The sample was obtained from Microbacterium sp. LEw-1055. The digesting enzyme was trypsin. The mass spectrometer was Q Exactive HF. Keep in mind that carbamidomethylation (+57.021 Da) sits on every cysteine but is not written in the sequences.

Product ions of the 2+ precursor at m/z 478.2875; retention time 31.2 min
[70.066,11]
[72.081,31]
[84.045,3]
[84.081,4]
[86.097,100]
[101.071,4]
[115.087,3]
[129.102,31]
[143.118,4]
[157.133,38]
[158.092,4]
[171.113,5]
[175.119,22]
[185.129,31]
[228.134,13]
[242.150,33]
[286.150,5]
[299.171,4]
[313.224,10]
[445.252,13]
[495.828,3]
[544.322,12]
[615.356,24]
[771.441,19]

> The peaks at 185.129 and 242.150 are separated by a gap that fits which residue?
Taking the difference yields 57.021, in agreement with glycine (G), residue mass 57.021.

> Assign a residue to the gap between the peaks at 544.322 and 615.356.
The step is 71.034; alanine (A) has residue mass 71.037 and matches it.

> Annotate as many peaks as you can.
72.081 -> V immonium; 84.045 -> Q-NH3 immonium; 86.097 -> L/I immonium; 101.071 -> Q immonium; 143.118 -> internal-VA-CO; 157.133 -> a2; 158.092 -> y1-NH3; 171.113 -> internal-VA; 175.119 -> y1; 185.129 -> b2; 228.134 -> internal-AGV; 242.150 -> b3; 286.150 -> y2-NH3; 299.171 -> internal-AGVA; 445.252 -> y4; 544.322 -> y5; 615.356 -> y6; 771.441 -> y8

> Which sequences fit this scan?
LAGVAVAAQR
Match probability: 0.99

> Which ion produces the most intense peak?
Ion: L/I immonium. m/z: 86.097. Corresponds to the immonium ion of leucine or isoleucine.

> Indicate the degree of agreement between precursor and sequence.
Calculated m/z 478.2878 implies an error of -0.6 ppm.